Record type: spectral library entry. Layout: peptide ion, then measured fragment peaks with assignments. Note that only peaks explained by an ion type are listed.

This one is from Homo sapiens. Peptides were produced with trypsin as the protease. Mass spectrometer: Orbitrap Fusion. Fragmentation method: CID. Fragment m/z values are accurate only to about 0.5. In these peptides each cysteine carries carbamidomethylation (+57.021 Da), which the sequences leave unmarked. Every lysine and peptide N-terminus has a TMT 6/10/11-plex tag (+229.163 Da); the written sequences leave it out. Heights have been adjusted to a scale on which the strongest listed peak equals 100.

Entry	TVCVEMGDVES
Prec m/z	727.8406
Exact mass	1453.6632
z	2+
Peak m/z	norm. int.	Ion
217.1	9	y2-H2O
235.2	10	y2
430.3	14	b2
506.3	10	y5
590.3	9	b3
637.3	38	y6
689.5	51	b4
718.9	62	parent-H2O++
766.1	18	y7
818.4	87	b5
949.6	60	b6
1121.6	100	b8
1220.3	98	b9
1221.4	29	b9 iso1
Posterior probability: 99%